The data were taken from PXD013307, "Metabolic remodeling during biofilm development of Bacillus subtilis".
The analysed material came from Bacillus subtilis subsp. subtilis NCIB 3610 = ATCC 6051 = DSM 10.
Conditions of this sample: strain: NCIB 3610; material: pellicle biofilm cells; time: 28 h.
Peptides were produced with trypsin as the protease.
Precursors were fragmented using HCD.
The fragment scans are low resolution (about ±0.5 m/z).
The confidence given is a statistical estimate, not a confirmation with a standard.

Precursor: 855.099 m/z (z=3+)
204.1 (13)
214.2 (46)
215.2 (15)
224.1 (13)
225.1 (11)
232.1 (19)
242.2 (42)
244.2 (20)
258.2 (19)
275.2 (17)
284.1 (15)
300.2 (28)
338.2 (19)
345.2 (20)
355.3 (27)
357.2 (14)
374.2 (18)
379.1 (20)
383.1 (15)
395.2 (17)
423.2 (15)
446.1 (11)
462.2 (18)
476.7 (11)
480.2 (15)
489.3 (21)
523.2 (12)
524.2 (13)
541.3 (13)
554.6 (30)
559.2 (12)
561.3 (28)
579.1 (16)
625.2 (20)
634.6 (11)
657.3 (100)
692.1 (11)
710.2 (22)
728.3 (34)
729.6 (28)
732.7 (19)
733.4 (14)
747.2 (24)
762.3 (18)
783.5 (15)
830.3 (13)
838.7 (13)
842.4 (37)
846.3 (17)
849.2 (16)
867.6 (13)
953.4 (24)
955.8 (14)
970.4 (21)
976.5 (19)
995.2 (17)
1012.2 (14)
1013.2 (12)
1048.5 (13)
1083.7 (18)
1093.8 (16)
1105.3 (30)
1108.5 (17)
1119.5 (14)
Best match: QLIGEITDQTPVYETIHAMFEK, 99%
Mods: none
Matched intensity: 33%
Backbone bonds with an ion: 10 of 21
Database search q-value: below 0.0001
Peak assignments:
214.2	a2
224.1	b2-H2O
242.2	b2
258.2	y2-H2O
338.2	b3-NH3
355.3	b3
395.2	b4-NH3
423.2	y3
541.3	b5
554.6	y4
625.2	y5
762.3	y6
783.5	y13++
842.4	a8
849.2	prec-H2O+++
955.8	y16++
976.5	y8
1012.2	y17++
1105.3	y19++